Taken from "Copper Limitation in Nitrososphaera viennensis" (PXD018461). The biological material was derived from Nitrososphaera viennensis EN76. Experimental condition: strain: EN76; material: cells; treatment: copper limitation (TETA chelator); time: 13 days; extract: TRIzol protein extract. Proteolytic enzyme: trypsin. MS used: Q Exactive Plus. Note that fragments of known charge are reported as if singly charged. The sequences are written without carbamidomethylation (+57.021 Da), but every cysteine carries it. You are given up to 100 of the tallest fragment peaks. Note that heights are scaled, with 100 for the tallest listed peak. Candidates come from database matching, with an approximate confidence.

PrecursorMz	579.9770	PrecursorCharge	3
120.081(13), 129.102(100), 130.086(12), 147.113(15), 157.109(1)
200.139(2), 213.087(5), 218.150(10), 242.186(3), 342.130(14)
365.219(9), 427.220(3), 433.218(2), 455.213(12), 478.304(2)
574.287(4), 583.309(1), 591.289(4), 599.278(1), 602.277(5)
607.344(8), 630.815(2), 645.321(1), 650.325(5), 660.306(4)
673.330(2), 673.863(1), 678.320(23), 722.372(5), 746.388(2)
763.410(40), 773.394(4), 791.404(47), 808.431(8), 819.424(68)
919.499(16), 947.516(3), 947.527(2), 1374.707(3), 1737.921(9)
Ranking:
* RFETGSLKPDELFAK, 0.99
PTMs: none | Molecular formula: C79H124N20O24 | Precursor error: -0.3 ppm | Explained intensity: 92% | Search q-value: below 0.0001 | Source protein: Putative transcriptional regulator (NVIE_018310, A0A060HRE1) | Location: 105-119 | Measured neutral mass: 1736.909 Da | Order taken from the database: R1-E3, T4-G5
Fragment matches: 147.11 -> y1; 218.15 -> y2; 365.22 -> y3; 478.30 -> y4; 607.34 -> y5; 722.37 -> y6; 819.42 -> y7; 947.52 -> y8; 433.22 -> b3; 591.29 -> b5; 678.32 -> b6; 791.40 -> b7; 919.50 -> b8; 630.82 -> b11²⁺; 129.10 -> y1-H2O; 130.09 -> y1-NH3; 200.14 -> y2-H2O; 660.31 -> b6-H2O; 773.39 -> b7-H2O; 650.33 -> a6; 763.41 -> a7; 1737.92 -> precursor; 213.09 -> int(PD); 242.19 -> int(LK); 342.13 -> int(PDE); 455.21 -> int(PDEL); 120.08 -> imm(F)